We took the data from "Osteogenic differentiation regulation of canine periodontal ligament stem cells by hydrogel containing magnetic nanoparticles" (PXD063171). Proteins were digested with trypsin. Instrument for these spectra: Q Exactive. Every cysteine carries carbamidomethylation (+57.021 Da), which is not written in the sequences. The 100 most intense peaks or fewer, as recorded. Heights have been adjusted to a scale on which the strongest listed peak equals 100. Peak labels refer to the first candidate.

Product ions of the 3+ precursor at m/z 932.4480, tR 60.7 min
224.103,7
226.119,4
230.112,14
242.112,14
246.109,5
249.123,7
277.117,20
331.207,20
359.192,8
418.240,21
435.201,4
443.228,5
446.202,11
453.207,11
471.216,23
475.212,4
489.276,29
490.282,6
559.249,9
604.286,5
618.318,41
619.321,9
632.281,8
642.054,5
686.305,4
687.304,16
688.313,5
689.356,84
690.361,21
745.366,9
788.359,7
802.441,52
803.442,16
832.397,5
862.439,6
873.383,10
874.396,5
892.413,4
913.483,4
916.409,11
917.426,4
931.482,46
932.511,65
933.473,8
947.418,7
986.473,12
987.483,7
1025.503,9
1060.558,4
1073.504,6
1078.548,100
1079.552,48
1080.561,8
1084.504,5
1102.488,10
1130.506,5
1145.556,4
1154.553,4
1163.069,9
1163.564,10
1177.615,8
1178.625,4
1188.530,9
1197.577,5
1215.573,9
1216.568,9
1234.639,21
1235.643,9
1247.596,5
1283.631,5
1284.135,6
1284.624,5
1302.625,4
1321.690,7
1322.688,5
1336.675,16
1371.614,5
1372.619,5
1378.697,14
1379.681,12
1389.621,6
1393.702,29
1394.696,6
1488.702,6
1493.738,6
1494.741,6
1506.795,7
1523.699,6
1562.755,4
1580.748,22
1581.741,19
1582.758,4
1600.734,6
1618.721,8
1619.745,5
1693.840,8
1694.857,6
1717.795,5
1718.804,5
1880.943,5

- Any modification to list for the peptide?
  None.

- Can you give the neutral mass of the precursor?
  That works out to 2794.322 Da: (m/z − 1.00728) × 3.

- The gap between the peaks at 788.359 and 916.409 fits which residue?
  With a residue mass of 128.059, glutamine (Q) matches the gap of 128.050.

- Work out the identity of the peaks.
  224.103 = int PGS-H2O; 226.119 = int APG; 230.112 = b3; 242.112 = int PGS; 249.123 = int FE-CO; 277.117 = int FE; 331.207 = y3; 418.240 = y4; 446.202 = int PGYQ; 453.207 = b6-H2O; 471.216 = b6; 489.276 = y5; 490.282 = y5 iso1; 559.249 = int PGSPGY; 618.318 = y6; 619.321 = y6 iso1; 632.281 = int PGYQW; 689.356 = y7; 690.361 = y7 iso1; 745.366 = int PGYQWL; 788.359 = b9; 802.441 = y8; 803.442 = y8 iso1; 913.483 = y9-H2O; 916.409 = b10; 1060.558 = y10-H2O; 1078.548 = y10; 1079.552 = y10 iso1; 1080.561 = y10 iso2; 1084.504 = b11-H2O; 1102.488 = b11; 1154.553 = y22-NH3^2; 1163.069 = y22^2; 1163.564 = y22^2 iso1; 1177.615 = y11; 1178.625 = y11 iso1; 1197.577 = b12-H2O; 1215.573 = b12; 1216.568 = b12 iso1; 1234.639 = y12; 1235.643 = y12 iso1; 1283.631 = y25^2; 1284.135 = y25^2 iso1; 1302.625 = b13; 1321.690 = y13; 1322.688 = y13 iso1; 1378.697 = y14; 1493.738 = y15; 1494.741 = y15 iso1; 1562.755 = y16-H2O; 1580.748 = y16; 1581.741 = y16 iso1; 1582.758 = y16 iso2; 1600.734 = b17-H2O; 1618.721 = b17; 1693.840 = y17; 1694.857 = y17 iso1; 1717.795 = b18; 1718.804 = b18 iso1

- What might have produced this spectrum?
  SAAPGSPGYQWLSDGSGVFEIAEASGVR
P(correct): 99%

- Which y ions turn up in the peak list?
  y3, y4, y5, y6, y7, y8, y10, y11, y12, y13, y14, y15, y16, y17, y22 and y25.

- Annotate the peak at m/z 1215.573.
  Peak m/z 1215.573 -> b12: the first 12 residues (SAAPGSPGYQWL), charge 1+.

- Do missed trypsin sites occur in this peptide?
  No missed cleavages.